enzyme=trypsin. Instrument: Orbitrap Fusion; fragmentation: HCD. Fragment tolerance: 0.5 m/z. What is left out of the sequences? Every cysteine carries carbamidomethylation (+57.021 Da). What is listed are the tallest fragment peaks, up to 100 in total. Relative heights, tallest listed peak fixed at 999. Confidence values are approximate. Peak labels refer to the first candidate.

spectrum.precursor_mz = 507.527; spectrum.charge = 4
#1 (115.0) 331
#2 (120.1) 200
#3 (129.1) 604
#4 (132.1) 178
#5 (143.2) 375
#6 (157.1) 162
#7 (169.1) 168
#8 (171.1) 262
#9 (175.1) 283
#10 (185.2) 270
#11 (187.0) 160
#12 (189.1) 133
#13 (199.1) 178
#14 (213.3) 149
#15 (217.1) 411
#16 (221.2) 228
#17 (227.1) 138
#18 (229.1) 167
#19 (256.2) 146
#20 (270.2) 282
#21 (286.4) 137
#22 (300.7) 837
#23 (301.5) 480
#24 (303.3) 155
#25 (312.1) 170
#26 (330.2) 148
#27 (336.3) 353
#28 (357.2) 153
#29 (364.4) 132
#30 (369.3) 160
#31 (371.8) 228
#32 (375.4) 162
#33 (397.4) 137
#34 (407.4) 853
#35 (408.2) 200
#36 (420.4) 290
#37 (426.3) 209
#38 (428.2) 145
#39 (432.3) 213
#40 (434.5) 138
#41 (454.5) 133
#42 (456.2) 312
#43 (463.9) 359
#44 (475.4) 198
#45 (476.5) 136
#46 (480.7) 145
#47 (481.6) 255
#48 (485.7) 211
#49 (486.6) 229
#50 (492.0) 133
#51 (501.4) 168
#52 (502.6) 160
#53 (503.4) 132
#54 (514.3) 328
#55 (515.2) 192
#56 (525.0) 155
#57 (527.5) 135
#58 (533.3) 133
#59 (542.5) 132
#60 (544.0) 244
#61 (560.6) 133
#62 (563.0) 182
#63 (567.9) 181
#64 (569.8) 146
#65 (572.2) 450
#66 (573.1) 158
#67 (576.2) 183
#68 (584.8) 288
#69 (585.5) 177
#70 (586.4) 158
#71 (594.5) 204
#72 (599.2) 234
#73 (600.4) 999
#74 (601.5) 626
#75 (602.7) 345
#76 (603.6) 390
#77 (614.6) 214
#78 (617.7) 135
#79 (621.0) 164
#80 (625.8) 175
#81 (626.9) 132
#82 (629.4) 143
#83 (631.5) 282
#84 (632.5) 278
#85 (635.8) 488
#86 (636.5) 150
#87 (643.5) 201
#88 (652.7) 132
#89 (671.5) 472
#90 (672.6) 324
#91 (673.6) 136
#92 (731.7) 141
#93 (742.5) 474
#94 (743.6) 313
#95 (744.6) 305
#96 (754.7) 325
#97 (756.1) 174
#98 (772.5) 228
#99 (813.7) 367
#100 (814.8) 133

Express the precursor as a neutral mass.
Taking the proton mass 1.00728 off the m/z and then multiplying by 4 gives 2026.079 Da.

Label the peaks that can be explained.
143.2 -> b2, 303.3 -> y2, 336.3 -> b7^2 or y6^2, 407.4 -> y8^2, 463.9 -> y9^2, 514.3 -> y10^2, 572.2 -> y11^2, 600.4 -> y5, 671.5 -> y6 or b7, 742.5 -> y7, 772.5 -> b8, 813.7 -> y8, 814.8 -> y8 iso1

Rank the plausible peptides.
1) AADRLSGTLDTLAAAPAEKR - 99%

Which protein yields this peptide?
Hopanoid biosynthesis-associated RND transporter HpnN (BK022_15480, A0A1S1P2Q0), residues 596 to 615 (not unique: other genes encoding it, 1).

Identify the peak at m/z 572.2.
The ion at m/z 572.2 is y11^2, corresponding to the last 11 residues (DTLAAAPAEKR), charge 2+.